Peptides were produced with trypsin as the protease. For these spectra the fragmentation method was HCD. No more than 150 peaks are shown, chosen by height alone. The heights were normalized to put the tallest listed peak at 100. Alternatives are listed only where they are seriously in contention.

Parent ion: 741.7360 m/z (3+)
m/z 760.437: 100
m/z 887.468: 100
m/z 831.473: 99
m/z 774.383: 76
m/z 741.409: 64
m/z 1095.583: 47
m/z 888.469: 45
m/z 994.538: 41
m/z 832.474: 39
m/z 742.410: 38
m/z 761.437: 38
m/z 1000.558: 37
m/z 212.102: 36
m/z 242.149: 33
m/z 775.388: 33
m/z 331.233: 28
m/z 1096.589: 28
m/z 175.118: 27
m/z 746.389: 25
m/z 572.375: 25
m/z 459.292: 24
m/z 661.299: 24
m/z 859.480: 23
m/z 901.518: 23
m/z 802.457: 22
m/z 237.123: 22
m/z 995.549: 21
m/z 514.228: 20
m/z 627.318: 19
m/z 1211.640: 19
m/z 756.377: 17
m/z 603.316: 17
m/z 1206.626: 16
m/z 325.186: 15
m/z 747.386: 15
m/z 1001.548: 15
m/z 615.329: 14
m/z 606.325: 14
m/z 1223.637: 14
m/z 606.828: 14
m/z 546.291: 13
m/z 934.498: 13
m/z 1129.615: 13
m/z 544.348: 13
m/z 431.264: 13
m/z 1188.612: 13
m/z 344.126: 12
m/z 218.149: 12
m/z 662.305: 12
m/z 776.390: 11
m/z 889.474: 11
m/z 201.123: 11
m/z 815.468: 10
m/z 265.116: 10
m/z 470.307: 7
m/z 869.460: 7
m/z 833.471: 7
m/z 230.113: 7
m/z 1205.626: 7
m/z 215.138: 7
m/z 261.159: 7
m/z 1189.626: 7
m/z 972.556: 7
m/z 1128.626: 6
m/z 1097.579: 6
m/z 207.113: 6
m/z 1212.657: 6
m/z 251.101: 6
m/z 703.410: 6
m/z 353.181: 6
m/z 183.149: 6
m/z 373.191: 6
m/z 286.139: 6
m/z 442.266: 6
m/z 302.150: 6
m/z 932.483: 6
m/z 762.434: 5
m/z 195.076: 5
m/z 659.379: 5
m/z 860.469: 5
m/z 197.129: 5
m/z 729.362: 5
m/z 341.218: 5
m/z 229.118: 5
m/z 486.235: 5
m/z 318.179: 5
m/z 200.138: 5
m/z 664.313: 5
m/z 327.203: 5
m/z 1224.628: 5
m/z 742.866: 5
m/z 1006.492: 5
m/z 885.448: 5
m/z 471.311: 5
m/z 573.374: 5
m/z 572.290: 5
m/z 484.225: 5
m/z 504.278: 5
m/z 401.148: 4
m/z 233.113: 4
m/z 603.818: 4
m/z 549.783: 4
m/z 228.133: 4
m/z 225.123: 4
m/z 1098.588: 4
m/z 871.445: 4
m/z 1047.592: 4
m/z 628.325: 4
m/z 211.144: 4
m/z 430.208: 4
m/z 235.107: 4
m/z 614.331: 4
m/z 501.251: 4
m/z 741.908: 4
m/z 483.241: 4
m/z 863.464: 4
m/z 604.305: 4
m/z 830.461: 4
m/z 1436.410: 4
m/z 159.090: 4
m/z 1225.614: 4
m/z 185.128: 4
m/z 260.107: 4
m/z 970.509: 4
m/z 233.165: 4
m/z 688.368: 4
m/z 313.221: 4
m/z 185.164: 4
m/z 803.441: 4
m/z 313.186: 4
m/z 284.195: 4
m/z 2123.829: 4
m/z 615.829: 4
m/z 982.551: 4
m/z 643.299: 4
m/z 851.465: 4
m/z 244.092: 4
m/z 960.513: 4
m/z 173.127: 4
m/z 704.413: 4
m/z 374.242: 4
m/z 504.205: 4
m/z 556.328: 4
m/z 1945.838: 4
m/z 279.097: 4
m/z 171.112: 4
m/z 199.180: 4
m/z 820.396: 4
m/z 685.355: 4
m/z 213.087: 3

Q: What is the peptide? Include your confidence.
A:
#1 LPMDGLFLIQTYAGMLQLAK (confidence 99%)

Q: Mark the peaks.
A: 760.44 -> y_7, 887.47 -> b_8, 831.47 -> y_8, 774.38 -> b_7, 1095.58 -> y_10, 888.47 -> b_8+i, 994.54 -> y_9, 832.47 -> y_8+i, 761.44 -> y_7+i, 1000.56 -> b_9, 212.10 -> int. QT-H2O, 242.15 -> int. IQ, 775.39 -> b_7+i, 331.23 -> y_3, 1096.59 -> y_10+i, 746.39 -> a_7, 572.38 -> y_5, 459.29 -> y_4, 661.30 -> int. PMDGLF, 237.12 -> int. TY-CO, 995.55 -> y_9+i, 514.23 -> b_5, 627.32 -> b_6, 1211.64 -> b_11-H2O, 756.38 -> b_7-H2O, 603.32 -> y_11-H2O(2+), 1206.63 -> y_11-NH3, 747.39 -> a_7+i, 1223.64 -> y_11, 431.26 -> int. GLFL, 344.13 -> int. PMD, 218.15 -> y_2, 662.31 -> int. PMDGLF+i, 776.39 -> b_7+2i, 889.47 -> b_8+2i, 201.12 -> y_2-NH3, 265.12 -> int. TY, 869.46 -> b_8-H2O, 833.47 -> y_8+2i, 230.11 -> int. QT, 1205.63 -> y_11-H2O, 261.16 -> int. LF, 972.56 -> a_9, 207.11 -> int. YA-CO, 703.41 -> y_6, 183.15 -> a_2, 373.19 -> int. MLQ, 286.14 -> int. DGL, 442.27 -> y_4-NH3, 302.15 -> int. GML, 762.43 -> y_7+2i, 486.24 -> a_5, 318.18 -> int. GLF, 200.14 -> y_2-H2O, 573.37 -> y_5+i, 401.15 -> int. PMDG, 603.82 -> y_11-H2O(2+)+i, 628.33 -> b_6+i, 211.14 -> b_2, 430.21 -> int. GMLQ, 235.11 -> int. YA, 185.13 -> int. LA, 260.11 -> int. AGM, 233.17 -> int. LF-CO, 313.22 -> y_3-H2O, 313.19 -> int. QLA, 982.55 -> b_9-H2O, 704.41 -> y_6+i, 374.24 -> int. LFL, 171.11 -> int. GL